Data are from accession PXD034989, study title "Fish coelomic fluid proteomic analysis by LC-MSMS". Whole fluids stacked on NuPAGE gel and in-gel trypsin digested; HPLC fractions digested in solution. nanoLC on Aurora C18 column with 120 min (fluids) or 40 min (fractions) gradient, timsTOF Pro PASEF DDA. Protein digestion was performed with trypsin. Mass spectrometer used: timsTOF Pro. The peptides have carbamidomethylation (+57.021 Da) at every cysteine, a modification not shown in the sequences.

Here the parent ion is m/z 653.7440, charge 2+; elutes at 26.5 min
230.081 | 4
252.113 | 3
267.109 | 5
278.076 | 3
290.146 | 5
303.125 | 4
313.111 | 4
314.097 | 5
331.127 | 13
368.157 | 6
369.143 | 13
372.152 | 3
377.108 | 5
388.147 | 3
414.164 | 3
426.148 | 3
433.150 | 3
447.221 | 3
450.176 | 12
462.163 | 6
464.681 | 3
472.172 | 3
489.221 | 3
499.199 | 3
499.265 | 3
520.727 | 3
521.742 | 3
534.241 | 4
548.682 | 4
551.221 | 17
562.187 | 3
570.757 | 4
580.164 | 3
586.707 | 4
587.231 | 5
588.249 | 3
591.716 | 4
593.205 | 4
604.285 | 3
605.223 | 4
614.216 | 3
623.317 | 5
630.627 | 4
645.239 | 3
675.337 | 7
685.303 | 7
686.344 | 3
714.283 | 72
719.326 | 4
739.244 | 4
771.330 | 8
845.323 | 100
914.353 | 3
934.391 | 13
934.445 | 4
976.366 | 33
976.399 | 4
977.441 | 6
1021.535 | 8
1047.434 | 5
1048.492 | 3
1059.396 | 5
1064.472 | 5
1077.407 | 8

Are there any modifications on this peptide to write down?
None to report.

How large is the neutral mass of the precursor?
With 1.00728 as the proton mass, (m/z − 1.00728) × 2 = 1305.473 Da.

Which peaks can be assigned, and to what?
290.146: y2, 450.176: y3, 551.221: y4, 714.283: y5, 845.323: y6, 976.366: y7, 1077.407: y8, 230.081: b2, 331.127: b3, 462.163: b4, 593.205: b5, 433.150: y3-NH3, 414.164: y6-H2O^2, 1059.396: y8-H2O, 587.231: y9-H2O^2, 313.111: b3-H2O, 314.097: b3-NH3, 739.244: b6-NH3, 303.125: a3, 645.239: prec-NH3^2, 426.148: internal-MMY

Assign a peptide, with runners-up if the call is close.
DNTMMYTCDR - 99%

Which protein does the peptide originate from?
Complement C3 (LOC110517348, A0A8C7PBV1, Oncorhynchus mykiss), residues 700 to 709; the same sequence is also encoded elsewhere (other genes: 1).

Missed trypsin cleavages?
Count: 0.

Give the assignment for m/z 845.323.
mz=845.323; ion=y6; description=the last 6 residues (MYTCDR), charge 1+